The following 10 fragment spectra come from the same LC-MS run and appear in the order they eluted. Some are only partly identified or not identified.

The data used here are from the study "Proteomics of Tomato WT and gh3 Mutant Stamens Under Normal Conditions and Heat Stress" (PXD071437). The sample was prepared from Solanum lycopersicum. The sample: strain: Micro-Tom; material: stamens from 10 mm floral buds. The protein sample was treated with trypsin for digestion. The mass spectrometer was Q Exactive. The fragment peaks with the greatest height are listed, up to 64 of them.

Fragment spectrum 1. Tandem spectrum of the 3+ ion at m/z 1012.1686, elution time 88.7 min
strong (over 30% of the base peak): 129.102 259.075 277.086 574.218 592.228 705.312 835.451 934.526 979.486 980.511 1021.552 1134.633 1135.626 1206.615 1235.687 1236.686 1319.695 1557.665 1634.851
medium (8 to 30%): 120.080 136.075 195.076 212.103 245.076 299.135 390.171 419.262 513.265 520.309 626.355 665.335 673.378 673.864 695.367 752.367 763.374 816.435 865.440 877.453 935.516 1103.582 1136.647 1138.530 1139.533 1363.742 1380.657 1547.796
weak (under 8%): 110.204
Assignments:
y4: 419.262
y5 +T: 520.309
y8 +SDL: 835.451
y9 +V: 934.526
y10 +S: 1021.552
y11 +L: 1134.633
y12 +T: 1235.687
y13 +Q: 1363.742
b5: 513.265
b6 +L: 626.355
b10: 1138.530
y1-18: 129.102
y13-18^2+: 673.378
y13-17^2+: 673.864
b7-18: 695.367
int. PNS: 299.135
F immonium: 120.080
Y immonium: 136.075
b10 isotope: 1139.533
y12 isotope: 1236.686
Candidates, best first:
* LPNSTLSYFDSSDELQTLSVSDLTSGKK as its M+2 isotope (strong)
Calculated monoisotopic mass: 3031.4874 Da; Bond coverage: 11 of 27; Protein match: Glutaredoxin-dependent peroxiredoxin (LOC104644379, A0A3Q7ILP6); Residues: 74-101; Measured neutral mass: 3033.484 Da (M+2 peak)

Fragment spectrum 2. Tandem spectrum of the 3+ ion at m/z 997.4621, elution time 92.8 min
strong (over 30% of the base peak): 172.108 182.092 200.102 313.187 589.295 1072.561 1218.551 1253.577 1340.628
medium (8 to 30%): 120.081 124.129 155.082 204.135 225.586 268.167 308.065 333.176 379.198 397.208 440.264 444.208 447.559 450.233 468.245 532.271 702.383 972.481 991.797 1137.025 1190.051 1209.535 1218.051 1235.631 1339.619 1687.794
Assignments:
y2 +GK: 204.135
y3 +E: 333.176
y5 +AQ: 532.271
y6 +G: 589.295
y7 +L: 702.383
y10 +LQE: 1072.561
y11 +Y: 1235.631
y15: 1687.794
y23^2+: 1218.051
y24^2+ +A: 1253.577
y26^2+ +TA: 1339.619
b2 +QA: 200.102
b3 +I: 313.187
y4-17: 444.208
y21-18^2+: 1137.025
y23-17^2+: 1209.535
b2-18: 182.092
b4-17: 397.208
b5-17: 468.245
a2: 172.108
precursor-17^3+: 991.797
Candidates, best first:
* QAITAAGSGC[Carbamidomethyl]MAALDAEHYLQELGAQEGK (strong)
Calculated monoisotopic mass: 2989.3910 Da; Bond coverage: 12 of 28; Protein match: Thioredoxin reductase (LOC101260797, A0A3Q7G4N1); Residues: 298-326; Measured neutral mass: 2989.364 Da

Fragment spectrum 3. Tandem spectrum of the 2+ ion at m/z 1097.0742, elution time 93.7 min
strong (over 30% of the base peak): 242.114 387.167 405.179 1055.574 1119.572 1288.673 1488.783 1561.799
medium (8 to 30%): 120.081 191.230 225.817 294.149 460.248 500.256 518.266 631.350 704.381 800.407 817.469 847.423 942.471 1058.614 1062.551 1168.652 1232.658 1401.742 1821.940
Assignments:
y2 +M[Oxidation]K: 294.149
y9: 1062.551
y10 +G: 1119.572
y11 +I: 1232.658
y14 +DTL: 1561.799
b3 +EFQ: 405.179
b4 +I: 518.266
b5 +I: 631.350
b7 +DT: 847.423
y11-64: 1168.652
b3-18: 387.167
b4-18: 500.256
b9-18: 1055.574
int. GPS: 242.114
F immonium: 120.081
Candidates, best first:
* EFQIIDTLIGPSLKDEVM[Oxidation]K as its M+1 isotope (strong)
Calculated monoisotopic mass: 2191.1446 Da; Bond coverage: 8 of 18; Measured neutral mass: 2192.134 Da (M+1 peak)

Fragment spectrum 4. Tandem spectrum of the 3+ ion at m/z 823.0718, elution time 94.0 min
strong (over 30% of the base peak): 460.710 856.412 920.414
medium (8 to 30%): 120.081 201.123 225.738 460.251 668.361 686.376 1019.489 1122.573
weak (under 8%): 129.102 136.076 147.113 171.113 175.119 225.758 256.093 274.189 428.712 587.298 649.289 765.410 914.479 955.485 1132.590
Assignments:
y1 +R: 175.119
y2 +V: 274.189
y4 +GE: 460.251
y8: 920.414
y8^2+: 460.710
y9 +V: 1019.489
b2 +LG: 171.113
b6: 587.298
b7 +V: 686.376
b9 +VE: 914.479
b11 +FA: 1132.590
y8-64: 856.412
y8-64^2+: 428.712
y9-64: 955.485
b7-18: 668.361
int. VT: 201.123
F immonium: 120.081
Candidates, best first:
* LGSEVTVVEFASDIVPTM[Oxidation]DGEVR as its M+1 isotope (strong)
Calculated monoisotopic mass: 2465.1996 Da; Bond coverage: 10 of 22; Protein match: Dihydrolipoyl dehydrogenase (LOC544237, Q8GT30); Residues: 229-251; Measured neutral mass: 2466.194 Da (M+1 peak)

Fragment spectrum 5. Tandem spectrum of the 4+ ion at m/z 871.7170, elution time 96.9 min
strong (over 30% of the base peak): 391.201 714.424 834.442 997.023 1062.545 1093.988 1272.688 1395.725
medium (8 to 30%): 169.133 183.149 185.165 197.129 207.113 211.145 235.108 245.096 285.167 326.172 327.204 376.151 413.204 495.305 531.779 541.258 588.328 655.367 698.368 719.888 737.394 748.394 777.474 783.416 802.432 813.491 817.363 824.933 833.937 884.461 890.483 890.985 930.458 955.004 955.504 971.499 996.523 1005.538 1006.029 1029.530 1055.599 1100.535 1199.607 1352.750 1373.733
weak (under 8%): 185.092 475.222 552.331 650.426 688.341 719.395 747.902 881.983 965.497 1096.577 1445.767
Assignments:
y7: 802.432
y8 +Y: 965.497
y9 +P: 1062.545
y9^2+: 531.779
y11 +PI: 1272.688
y12 +T: 1373.733
y28^3+: 996.523
b2 +RQ: 285.167
b4 +PL: 495.305
b5 +G: 552.331
b7 +PK: 777.474
b13^2+: 719.395
b14^2+ +G: 747.902
b15^2+ +A: 783.416
b16^2+ +T: 833.937
b17^2+ +L: 890.483
b18^2+ +E: 955.004
b19^2+ +T: 1005.538
b21^3+ +VT: 737.394
b16-18^2+: 824.933
b19-17^2+: 997.023
b21-18^2+: 1096.577
int. PYD: 376.151
int. PYDV: 475.222
b16^2+ isotope: 834.442
b17^2+ isotope: 890.985
b18^2+ isotope: 955.504
Candidates, best first:
* RQPLGPKPGFMVEGATLETVTPIPYDVVNDLK as its M+2 isotope (very strong)
Calculated monoisotopic mass: 3480.8327 Da; Bond coverage: 16 of 31; Protein match: 60S ribosomal protein L21 (LOC101257121, A0A3Q7IJQ0); Residues: 130-161; Measured neutral mass: 3482.839 Da (M+2 peak)

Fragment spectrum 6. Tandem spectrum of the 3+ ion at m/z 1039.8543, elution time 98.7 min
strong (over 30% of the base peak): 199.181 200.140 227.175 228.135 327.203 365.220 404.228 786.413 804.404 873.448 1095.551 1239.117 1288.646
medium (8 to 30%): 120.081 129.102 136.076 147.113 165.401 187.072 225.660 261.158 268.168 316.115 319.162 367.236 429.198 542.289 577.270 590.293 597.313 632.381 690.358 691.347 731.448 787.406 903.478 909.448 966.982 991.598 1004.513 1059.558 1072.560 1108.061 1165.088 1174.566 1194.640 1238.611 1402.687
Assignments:
y1 +K: 147.113
y3 +WA: 404.228
y5 +AD: 590.293
y7 +PV: 786.413
y8 +S: 873.448
y10 +SV: 1059.558
y11 +D: 1174.566
y13 +DL: 1402.687
y22^2+: 1165.088
y23^2+ +F: 1238.611
b2 +IL: 227.175
b5 +EGE: 542.289
y1-18: 129.102
y2-18: 200.140
a2: 199.181
int. PVA: 268.168
int. EGE: 316.115
int. LEGE: 429.198
F immonium: 120.081
y23^2+ isotope: 1239.117
Candidates, best first:
* ILEGEVFDAVLDNNGKDLDSVSPVADWAK as its M+1 isotope (moderate)
* ILEGEVFDAVLDNN[Deamidated]GKDLDSVSPVADWAK (very weak)
The 1 Da shift has two readings: isotope or deamidation.
Measured neutral mass: 3116.541 Da (M+1 peak)

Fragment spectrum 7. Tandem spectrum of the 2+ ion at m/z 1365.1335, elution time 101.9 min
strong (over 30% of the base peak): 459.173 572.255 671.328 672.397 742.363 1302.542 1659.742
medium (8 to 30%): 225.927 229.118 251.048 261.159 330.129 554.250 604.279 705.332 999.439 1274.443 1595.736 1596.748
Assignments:
y4: 604.279
y5 +T: 705.332
y7 +YM: 999.439
y10 +STD: 1302.542
y13 +PFI: 1659.742
b3 +DDV: 330.129
b4 +E: 459.173
b5 +L: 572.255
b6 +V: 671.328
b7 +A: 742.363
b5-18: 554.250
int. VE: 229.118
int. FI: 261.159
Candidates, best first:
* DDVELVAVNDPFISTDYMTYM[Oxidation]FK (strong)
Calculated monoisotopic mass: 2728.2288 Da; Bond coverage: 10 of 22; Protein match: Glyceraldehyde-3-phosphate dehydrogenase (GAPC2, A0A3Q7GDG7); Residues: 28-50; Measured neutral mass: 2728.252 Da

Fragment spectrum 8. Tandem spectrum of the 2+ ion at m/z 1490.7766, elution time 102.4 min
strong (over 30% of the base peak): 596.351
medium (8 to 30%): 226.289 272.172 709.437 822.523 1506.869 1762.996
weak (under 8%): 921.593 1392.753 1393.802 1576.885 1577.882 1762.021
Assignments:
y2 +PR: 272.172
y6: 596.351
y7 +I: 709.437
y8 +I: 822.523
y9 +V: 921.593
y16: 1576.885
y16 isotope: 1577.882
Candidates, best first:
* SEVAGFAGEEQLGQALEGADVVIIPAGVPR as its M+1 isotope (weak)
Measured neutral mass: 2979.539 Da (M+1 peak)

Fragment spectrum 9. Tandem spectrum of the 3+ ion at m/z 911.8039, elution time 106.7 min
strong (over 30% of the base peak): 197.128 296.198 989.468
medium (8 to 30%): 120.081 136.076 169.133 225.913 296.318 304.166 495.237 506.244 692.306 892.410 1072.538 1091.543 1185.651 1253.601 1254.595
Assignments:
y4: 506.244
y6 +GE: 692.306
y8 +TV: 892.410
y9 +P: 989.468
y9^2+: 495.237
y11 +YT: 1253.601
int. PV-28: 169.133
int. PV: 197.128
int. PVV: 296.198
Y immonium: 136.076
y11 isotope: 1254.595
Candidates, best first:
* LLMENVEELLPVVYTPTVGEAC[Carbamidomethyl]QK as its M+1 isotope (weak)
Measured neutral mass: 2732.390 Da (M+1 peak)

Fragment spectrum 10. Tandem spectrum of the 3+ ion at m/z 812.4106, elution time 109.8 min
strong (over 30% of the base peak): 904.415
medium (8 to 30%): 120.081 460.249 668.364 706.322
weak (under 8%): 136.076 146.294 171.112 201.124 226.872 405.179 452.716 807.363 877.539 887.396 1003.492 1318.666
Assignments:
y4: 460.249
y6 +MD: 706.322
y7 +T: 807.363
y8 +P: 904.415
y8^2+: 452.716
y9 +V: 1003.492
b2 +LG: 171.112
b13: 1318.666
y8-17: 887.396
b7-18: 668.364
int. VT: 201.124
int. FAAD: 405.179
F immonium: 120.081
Candidates, best first:
* LGSEVTVVEFAADIVPTMDGEVR as its M+1 isotope (strong)
Calculated monoisotopic mass: 2433.2097 Da; Bond coverage: 7 of 22; Protein match: Dihydrolipoyl dehydrogenase (LOC101245444, A0A3Q7JEN8); Residues: 233-255; Measured neutral mass: 2434.210 Da (M+1 peak)